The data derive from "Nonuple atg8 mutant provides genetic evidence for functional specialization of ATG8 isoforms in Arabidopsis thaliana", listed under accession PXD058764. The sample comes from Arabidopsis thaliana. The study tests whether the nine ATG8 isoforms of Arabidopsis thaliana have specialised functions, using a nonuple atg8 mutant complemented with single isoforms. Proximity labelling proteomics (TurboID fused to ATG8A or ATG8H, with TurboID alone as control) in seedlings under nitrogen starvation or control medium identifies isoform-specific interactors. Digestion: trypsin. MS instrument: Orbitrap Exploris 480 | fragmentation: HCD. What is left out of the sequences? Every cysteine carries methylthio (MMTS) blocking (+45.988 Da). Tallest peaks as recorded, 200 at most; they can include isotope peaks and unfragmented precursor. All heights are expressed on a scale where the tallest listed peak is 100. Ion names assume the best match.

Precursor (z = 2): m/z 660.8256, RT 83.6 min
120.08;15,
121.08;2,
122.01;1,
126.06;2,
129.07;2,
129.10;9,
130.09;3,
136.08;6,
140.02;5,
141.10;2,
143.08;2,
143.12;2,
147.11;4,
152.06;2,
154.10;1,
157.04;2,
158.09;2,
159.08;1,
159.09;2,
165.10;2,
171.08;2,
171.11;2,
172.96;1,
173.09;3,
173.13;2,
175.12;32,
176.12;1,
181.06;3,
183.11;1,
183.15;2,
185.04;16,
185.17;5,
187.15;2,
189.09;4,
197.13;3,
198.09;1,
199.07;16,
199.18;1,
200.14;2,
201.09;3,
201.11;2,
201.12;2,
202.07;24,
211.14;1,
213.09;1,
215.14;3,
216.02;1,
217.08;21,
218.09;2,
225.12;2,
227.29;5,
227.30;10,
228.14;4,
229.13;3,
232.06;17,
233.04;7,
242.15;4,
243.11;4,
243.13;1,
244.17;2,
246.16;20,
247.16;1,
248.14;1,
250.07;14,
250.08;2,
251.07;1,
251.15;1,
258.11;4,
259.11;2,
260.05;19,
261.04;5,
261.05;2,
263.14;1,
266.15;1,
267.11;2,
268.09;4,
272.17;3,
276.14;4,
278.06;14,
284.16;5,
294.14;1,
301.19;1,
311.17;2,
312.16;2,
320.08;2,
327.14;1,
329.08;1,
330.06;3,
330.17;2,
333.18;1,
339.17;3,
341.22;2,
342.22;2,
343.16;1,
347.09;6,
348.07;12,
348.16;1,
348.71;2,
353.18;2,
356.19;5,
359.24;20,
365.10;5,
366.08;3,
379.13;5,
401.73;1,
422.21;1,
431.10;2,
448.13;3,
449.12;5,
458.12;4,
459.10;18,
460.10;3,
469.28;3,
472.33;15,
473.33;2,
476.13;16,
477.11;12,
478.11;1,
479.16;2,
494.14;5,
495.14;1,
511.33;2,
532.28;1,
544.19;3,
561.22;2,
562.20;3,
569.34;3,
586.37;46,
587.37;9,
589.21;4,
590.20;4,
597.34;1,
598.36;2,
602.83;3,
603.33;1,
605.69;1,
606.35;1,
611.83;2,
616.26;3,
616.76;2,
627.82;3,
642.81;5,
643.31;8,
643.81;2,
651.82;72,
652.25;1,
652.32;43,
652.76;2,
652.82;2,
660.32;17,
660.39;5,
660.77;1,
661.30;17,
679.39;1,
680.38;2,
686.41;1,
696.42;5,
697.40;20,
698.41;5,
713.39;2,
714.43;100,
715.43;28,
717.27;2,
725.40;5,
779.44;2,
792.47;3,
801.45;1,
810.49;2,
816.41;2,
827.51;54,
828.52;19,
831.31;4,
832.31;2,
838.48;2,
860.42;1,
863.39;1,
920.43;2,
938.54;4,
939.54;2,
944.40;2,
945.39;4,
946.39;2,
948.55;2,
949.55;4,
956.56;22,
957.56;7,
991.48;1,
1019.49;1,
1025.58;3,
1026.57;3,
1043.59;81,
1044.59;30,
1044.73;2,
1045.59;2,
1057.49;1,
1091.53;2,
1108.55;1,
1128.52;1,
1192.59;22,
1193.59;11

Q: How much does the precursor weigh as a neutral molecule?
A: First m/z − 1.00728, then × 2: 1319.637 Da.

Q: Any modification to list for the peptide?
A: No, nothing to report.

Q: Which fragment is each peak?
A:
- y1-NH3, 158.09
- y1, 175.12
- y1 iso1, 176.12
- SE-CO internal, 189.09
- SE-H2O internal, 199.07
- NL-CO internal, 200.14
- EI-CO internal, 215.14
- SE internal, 217.08
- SE internal iso1, 218.09
- EI-H2O internal, 225.12
- NL internal, 228.14
- y2-NH3, 229.13
- IQ internal, 242.15
- QN internal, 243.11
- EI internal, 243.13
- y2, 246.16
- y2 iso1, 247.16
- a2, 250.07
- a2 iso1, 251.07
- b2-H2O, 260.05
- b2-NH3, 261.04
- b2-H2O iso1, 261.05
- b2, 278.06
- SEI-H2O internal, 312.16
- SEI internal, 330.17
- NLL internal, 341.22
- y3-NH3, 342.22
- b3-H2O, 347.09
- b3-NH3, 348.07
- IQN internal, 356.19
- y3, 359.24
- b3, 365.10
- CSE internal, 366.08
- IQNL internal, 469.28
- y4, 472.33
- y4 iso1, 473.33
- b4-H2O, 476.13
- b4-NH3, 477.11
- b4-NH3 iso1, 478.11
- CSEI internal, 479.16
- b4, 494.14
- b4 iso1, 495.14
- y5-NH3, 569.34
- y5, 586.37
- y5 iso1, 587.37
- b5-H2O, 589.21
- b5-NH3, 590.20
- precursor-H2O++, 651.82
- precursor-H2O++ iso1, 652.32
- precursor-H2O++ iso2, 652.82
- y6-NH3, 697.40
- y6-NH3 iso1, 698.41
- y6, 714.43
- y6 iso1, 715.43
- b6-H2O, 717.27
- y7-NH3, 810.49
- y7, 827.51
- y7 iso1, 828.52
- b7-H2O, 831.31
- y8-H2O, 938.54
- y8-H2O iso1, 939.54
- b8-H2O, 944.40
- b8-NH3, 945.39
- b8-NH3 iso1, 946.39
- y8, 956.56
- y8 iso1, 957.56
- y9-H2O, 1025.58
- y9-NH3, 1026.57
- y9, 1043.59
- y9 iso1, 1044.59
- y9 iso2, 1045.59
- b9-H2O, 1057.49
- b10-H2O, 1128.52
- y10, 1192.59
- y10 iso1, 1193.59

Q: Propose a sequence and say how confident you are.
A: QCSEIQNLLAR (confidence 99%)

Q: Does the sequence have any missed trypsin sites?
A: None were missed.

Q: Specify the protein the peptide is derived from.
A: Golgin candidate 6 (GC6, B0F9L4), residues 726 to 736 (other genes whose proteins hold it: 2).

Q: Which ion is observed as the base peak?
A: The annotation at m/z 714.43 is y6, which stands for the last 6 residues (QNLLAR), charge 1+.

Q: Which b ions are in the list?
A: b2, b3 and b4.